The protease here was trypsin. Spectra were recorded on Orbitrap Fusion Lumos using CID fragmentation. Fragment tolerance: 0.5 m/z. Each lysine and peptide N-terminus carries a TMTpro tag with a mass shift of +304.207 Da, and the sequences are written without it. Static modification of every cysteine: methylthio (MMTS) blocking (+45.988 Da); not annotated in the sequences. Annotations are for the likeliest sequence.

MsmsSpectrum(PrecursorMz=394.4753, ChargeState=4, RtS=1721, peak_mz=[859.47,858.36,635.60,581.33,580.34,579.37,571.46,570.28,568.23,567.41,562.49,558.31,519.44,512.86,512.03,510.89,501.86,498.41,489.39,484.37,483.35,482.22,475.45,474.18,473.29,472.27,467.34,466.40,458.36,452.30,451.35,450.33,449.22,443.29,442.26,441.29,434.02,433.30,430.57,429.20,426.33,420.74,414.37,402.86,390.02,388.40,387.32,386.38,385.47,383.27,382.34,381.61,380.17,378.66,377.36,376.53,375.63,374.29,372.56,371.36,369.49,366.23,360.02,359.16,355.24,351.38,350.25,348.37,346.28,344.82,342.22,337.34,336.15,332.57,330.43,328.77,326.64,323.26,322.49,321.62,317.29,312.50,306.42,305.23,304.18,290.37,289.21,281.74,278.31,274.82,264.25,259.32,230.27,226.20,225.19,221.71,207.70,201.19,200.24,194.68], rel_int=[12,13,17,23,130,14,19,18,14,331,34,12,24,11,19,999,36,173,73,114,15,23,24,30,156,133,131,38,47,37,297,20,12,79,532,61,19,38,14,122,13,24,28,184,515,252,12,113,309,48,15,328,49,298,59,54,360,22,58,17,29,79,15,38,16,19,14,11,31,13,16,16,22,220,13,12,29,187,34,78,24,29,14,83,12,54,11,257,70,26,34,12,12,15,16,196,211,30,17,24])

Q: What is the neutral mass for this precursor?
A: A neutral mass of 1573.872 Da follows from (m/z − 1.00728) × 4.

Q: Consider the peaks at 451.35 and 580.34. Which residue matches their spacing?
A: The match is glutamate (E): gap 128.99, residue mass 129.04.

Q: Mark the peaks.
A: 451.35 -> y1 +K, 580.34 -> y2 +E, 402.86 -> y4^2 +SH, 467.34 -> y5^2 +E, 510.89 -> y6^2 +S, 567.41 -> y7^2 +I, 378.66 -> y7^3, 442.26 -> b1 +H, 221.71 -> b1^2, 498.41 -> b6^2, 332.57 -> b6^3, 375.63 -> b7^3 +E, 433.30 -> y1-H2O, 390.02 -> prec-H2O^4, 443.29 -> b1 iso1, 452.30 -> y1 iso1, 581.33 -> y2 iso1

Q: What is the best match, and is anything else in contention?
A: HISESHEK (99%)

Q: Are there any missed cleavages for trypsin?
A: None.

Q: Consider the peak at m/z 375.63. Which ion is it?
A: Peak m/z 375.63 -> b7^3: the first 7 residues (HISESHE), charge 3+.

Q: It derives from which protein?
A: Pericentriolar material 1 protein (PCM1, Q15154), residues 1433 to 1440.

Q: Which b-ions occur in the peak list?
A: b1, b6 and b7.